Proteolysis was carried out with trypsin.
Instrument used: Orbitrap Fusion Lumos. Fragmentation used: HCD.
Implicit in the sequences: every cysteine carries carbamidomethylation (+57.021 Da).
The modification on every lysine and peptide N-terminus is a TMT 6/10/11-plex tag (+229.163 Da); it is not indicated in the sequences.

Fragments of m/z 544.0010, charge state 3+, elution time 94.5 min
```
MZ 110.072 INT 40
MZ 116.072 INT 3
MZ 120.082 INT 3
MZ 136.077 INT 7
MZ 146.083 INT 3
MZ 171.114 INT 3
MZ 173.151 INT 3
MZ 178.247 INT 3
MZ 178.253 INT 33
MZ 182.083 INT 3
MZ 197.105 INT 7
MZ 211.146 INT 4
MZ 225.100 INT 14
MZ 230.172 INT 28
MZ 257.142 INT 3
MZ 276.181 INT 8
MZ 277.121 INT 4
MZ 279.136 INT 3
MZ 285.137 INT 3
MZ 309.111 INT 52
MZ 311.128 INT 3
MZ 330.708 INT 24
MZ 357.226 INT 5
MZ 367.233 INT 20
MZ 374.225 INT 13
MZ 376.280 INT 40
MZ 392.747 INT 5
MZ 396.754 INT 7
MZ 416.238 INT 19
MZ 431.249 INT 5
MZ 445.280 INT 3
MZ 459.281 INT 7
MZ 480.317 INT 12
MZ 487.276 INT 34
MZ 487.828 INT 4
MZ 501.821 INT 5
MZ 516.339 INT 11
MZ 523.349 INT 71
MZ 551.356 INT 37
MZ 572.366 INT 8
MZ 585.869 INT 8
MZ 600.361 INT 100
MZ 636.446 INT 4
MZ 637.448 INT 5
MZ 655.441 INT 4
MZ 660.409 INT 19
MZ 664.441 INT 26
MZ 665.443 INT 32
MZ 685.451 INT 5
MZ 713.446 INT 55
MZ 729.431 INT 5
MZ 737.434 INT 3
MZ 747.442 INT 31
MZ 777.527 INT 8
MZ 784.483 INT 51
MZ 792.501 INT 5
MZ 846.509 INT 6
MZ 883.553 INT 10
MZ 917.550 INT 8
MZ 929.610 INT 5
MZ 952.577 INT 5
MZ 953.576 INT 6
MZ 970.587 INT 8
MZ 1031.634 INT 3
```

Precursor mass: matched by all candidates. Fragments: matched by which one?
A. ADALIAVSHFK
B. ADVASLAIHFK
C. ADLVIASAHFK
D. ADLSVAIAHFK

ADALIAVSHFK, listed as A. Matched b and y ion counts: 17 for A, 6 for B, 6 for C and 6 for D.

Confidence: 99%
Annotation: 110.072 is imm(H), 120.082 is imm(F), 171.114 is int. AV, 197.105 is int. SH-CO, 225.100 is int. SH, 230.172 is tag ion, 257.142 is int. HF-CO, 285.137 is int. HF, 330.708 is y3++, 374.225 is y4++, 376.280 is y1, 416.238 is b2, 459.281 is y6++, 487.276 is b3, 523.349 is y2, 572.366 is y8++, 600.361 is b4, 660.409 is y3, 685.451 is a5, 713.446 is b5, 729.431 is y4-H2O, 747.442 is y4, 784.483 is b6, 846.509 is y5, 883.553 is b7, 917.550 is y6, 952.577 is b8-H2O, 953.576 is b8-H2O isotope, 970.587 is b8